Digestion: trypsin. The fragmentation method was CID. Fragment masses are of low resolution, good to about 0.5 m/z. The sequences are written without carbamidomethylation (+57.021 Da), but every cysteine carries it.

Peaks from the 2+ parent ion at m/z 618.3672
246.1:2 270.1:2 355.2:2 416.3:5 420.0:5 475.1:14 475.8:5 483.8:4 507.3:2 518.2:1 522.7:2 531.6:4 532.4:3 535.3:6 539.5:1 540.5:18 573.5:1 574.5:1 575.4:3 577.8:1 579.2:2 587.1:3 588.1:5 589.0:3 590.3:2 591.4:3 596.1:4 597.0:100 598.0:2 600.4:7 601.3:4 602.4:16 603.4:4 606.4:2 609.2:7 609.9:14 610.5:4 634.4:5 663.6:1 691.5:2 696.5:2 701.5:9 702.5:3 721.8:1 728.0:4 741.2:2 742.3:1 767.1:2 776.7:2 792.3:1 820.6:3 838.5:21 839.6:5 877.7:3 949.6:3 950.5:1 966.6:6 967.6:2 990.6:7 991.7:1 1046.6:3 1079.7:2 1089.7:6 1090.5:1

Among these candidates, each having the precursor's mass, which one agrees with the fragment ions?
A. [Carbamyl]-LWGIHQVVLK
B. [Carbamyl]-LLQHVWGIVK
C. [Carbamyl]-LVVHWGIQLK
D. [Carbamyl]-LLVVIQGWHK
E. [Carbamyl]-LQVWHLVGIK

B
Compare the matched b and y ions: 4 for A, 17 for B, 4 for C, 6 for D and 6 for E.

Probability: 85%
Peak assignments: [(246.1, "y2+"), (416.3, "y4+"), (420.0, "y7++"), (483.8, "y8++"), (535.3, "b4+"), (540.5, "y9++"), (602.4, "y5+"), (603.4, "y5+ iso1"), (606.4, "a5+"), (634.4, "b5+"), (701.5, "y6+"), (702.5, "y6+ iso1"), (838.5, "y7+"), (839.6, "y7+ iso1"), (949.6, "y8-NH3+"), (950.5, "y8-NH3+ iso1"), (966.6, "y8+"), (967.6, "y8+ iso1"), (990.6, "b8+"), (991.7, "b8+ iso1"), (1089.7, "b9+"), (1090.5, "b9+ iso1")]